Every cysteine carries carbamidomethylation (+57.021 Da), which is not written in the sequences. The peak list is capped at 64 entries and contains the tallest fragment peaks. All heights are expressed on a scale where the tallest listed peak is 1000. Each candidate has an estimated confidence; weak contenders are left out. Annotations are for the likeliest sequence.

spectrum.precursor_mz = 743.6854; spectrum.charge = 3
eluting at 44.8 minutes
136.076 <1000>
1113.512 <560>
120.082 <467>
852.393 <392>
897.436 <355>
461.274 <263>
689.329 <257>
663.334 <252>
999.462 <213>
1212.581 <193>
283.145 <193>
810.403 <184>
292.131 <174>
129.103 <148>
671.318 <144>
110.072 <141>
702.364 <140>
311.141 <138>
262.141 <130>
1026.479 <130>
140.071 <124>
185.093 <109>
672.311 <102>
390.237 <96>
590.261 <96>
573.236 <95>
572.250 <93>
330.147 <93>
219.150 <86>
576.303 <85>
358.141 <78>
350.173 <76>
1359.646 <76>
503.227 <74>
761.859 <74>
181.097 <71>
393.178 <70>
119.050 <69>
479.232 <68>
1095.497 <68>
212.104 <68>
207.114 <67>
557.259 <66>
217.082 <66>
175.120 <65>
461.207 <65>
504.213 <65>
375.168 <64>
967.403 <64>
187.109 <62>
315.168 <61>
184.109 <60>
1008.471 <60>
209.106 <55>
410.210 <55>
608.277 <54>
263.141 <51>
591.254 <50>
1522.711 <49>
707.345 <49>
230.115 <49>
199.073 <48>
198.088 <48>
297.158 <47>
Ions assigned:
262.141 y2+
390.237 y3+
461.274 y4+
576.303 y5+
663.334 y6+
810.403 y7+
897.436 y8+
1026.479 y9+
1113.512 y10+
557.259 y10++
1212.581 y11+
1359.646 y12+
1522.711 y13+
761.859 y13++
230.115 b2+
393.178 b3+
608.277 b5+
707.345 b6+
129.103 y1-H2O+
187.109 y3-NH3++
1008.471 y9-H2O+
1095.497 y10-H2O+
671.318 y12-H2O++
212.104 b2-H2O+
375.168 b3-H2O+
503.227 b4-H2O+
504.213 b4-NH3+
590.261 b5-H2O+
689.329 b6-H2O+
852.393 b7-H2O+
999.462 b8-H2O+
199.073 internal SE-H2O
217.082 internal SE
263.141 internal VY
283.145 internal YF-CO
292.131 internal YQ
297.158 internal QSV-H2O
311.141 internal YF
315.168 internal QSV
350.173 internal SVY
410.210 internal VYF
120.082 F immonium
136.076 Y immonium
First choice: QTYQSVYFVSESFSDAKDK [99%]
Mods: none
Theoretical neutral mass: 2228.0273 Da
Protein match: Tyrosine 3-monooxygenase (TH, P07101)
Location: 456-474
Neutral mass: 2228.034 Da
Order taken from the database: Q1-T2, Q4-S5, D18-K19

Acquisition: Sample source (organism): Homo sapiens. Frag. method: HCD.